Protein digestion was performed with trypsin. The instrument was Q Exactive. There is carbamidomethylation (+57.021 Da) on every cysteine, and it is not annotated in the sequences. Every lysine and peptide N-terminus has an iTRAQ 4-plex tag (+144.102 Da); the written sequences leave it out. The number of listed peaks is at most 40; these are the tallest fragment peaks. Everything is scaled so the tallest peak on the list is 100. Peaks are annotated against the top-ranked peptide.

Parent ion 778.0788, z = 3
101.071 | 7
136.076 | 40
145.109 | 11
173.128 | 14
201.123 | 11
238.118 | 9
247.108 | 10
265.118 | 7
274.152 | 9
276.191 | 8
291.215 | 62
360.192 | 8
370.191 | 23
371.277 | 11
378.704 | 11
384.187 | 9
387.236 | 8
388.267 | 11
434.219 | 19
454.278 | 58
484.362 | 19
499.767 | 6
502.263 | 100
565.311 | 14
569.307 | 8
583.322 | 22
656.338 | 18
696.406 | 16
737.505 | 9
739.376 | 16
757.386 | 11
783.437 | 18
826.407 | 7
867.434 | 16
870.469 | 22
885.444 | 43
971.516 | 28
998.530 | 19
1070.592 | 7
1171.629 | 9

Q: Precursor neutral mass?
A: A neutral mass of 2331.215 Da follows from (m/z − 1.00728) × 3.

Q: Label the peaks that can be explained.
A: y(1)+ +K (291.215), y(2)+ +Y (454.278), y(3)+ +E (583.322), y(4)+ +L (696.406), y(5)+ +S (783.437), y(6)+ +S (870.469), y(7)+ +T (971.516), y(8)+ +V (1070.592), y(9)+ +T (1171.629), b(1)+ +E (274.152), b(2)+ +I (387.236), b(3)+ +D (502.263), b(5)+ +PG (656.338), b(6)+ +T (757.386), b(7)+ +Q (885.444), b(8)+ +L (998.530), y(3)-H2O+ (565.311), b(6)-H2O+ (739.376), b(7)-H2O+ (867.434), int TV-CO (173.128), int TV (201.123), int YT-H2O (247.108), int YT (265.118), int PGTQ (384.187), imm Q (101.071), imm Y (136.076), tag ion (145.109)

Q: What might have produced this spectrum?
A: {"EIDPGTQLYTVTSSLEYK": "99%"}

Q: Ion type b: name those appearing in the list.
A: b1, b2, b3, b5, b6, b7 and b8.

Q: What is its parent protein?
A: CD166 antigen (Alcam, Q61490), residues 191 to 208.

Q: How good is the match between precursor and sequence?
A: Theoretical m/z 778.0769; mass error +2.4 ppm.